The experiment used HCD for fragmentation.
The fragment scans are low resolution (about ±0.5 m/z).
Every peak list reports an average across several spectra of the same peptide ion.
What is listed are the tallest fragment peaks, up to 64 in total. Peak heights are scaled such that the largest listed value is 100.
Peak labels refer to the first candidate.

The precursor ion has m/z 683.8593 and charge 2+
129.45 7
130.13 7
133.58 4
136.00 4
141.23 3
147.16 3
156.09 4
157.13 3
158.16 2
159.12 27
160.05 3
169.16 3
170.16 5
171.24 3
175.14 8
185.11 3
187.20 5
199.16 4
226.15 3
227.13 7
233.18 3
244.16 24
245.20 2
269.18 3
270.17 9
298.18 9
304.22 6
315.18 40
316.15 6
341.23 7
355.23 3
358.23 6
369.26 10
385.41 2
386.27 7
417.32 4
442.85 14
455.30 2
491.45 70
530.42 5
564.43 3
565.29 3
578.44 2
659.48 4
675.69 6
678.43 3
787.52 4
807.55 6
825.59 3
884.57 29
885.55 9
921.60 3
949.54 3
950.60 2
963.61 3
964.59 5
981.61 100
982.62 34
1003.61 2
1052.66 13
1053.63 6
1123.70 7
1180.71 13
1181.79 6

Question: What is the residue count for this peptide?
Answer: It has 12 residues.

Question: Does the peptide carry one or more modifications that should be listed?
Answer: None.

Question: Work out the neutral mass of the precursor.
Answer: Taking the proton mass 1.00728 off the m/z and then multiplying by 2 gives 1365.704 Da.

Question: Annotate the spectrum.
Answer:
y(1) 175.14
y(2) 304.22
y(3) 417.32
y(4) 530.42
y(5) 659.48
y(6) 787.52
y(7) 884.57
y(7)²⁺ 442.85
y(8) 981.61
y(8)²⁺ 491.45
y(9) 1052.66
y(10) 1123.70
y(11) 1180.71
b(2) 244.16
b(3) 315.18
b(4) 386.27
y(8)-H2O 963.61
y(8)-NH3 964.59
b(2)-H2O 226.15
b(3)-NH3 298.18
b(4)-NH3 369.26
a(4) 358.23
a(5) 455.30
y(7) M+1 885.55
y(8) M+1 982.62
y(9) M+1 1053.63
y(11) M+1 1181.79

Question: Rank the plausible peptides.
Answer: WGAAPPQELLER
Reliability: very high, 99%
Lower-ranked matches: -